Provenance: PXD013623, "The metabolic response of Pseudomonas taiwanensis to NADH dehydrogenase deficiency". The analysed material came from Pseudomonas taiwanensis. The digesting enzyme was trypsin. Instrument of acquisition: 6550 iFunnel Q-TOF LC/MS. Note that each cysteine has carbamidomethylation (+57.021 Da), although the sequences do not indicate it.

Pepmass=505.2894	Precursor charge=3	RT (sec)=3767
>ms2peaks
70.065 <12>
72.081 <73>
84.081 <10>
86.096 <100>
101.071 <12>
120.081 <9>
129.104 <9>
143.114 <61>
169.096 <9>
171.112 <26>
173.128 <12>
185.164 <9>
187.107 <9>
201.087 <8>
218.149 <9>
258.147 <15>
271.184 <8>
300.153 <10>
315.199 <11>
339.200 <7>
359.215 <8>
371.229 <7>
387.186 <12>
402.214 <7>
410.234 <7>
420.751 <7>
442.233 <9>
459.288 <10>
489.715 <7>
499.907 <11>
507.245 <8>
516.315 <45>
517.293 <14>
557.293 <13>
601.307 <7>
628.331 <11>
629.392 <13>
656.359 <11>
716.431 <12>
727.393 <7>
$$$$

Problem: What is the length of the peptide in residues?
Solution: It has 17 residues.

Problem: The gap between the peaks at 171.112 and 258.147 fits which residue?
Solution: A gap of 87.035 fits serine (S), residue mass 87.032.

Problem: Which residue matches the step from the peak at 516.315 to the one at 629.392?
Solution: Gap: 113.077 | Match: leucine or isoleucine (L/I) | Residue mass: 113.084

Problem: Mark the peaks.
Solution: 218.149 (y2); 459.288 (y5); 516.315 (y6); 629.392 (y7); 315.199 (y7++); 716.431 (y8); 171.112 (b2); 258.147 (b3); 557.293 (b6); 656.359 (b7); 727.393 (b8); 371.229 (y4-NH3); 420.751 (y10-H2O++); 339.200 (b4-H2O); 410.234 (b5-H2O); 169.096 (int(VS-H2O)); 187.107 (int(VS)); 201.087 (int(AE)); 300.153 (int(VAE)); 387.186 (int(SVAE)); 72.081 (immonium V); 84.081 (immonium K-NH3); 86.096 (immonium L/I)

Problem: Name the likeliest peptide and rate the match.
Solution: AVSVAEVAASIGAGLAK, firm

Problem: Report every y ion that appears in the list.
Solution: y2, y5, y6, y7 and y8.

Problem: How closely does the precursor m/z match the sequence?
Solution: From the calculated m/z, 505.2910, an error of -3.2 ppm follows.

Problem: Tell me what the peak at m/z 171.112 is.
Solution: m/z 171.112 = b2; the first 2 residues (AV), charge 1+.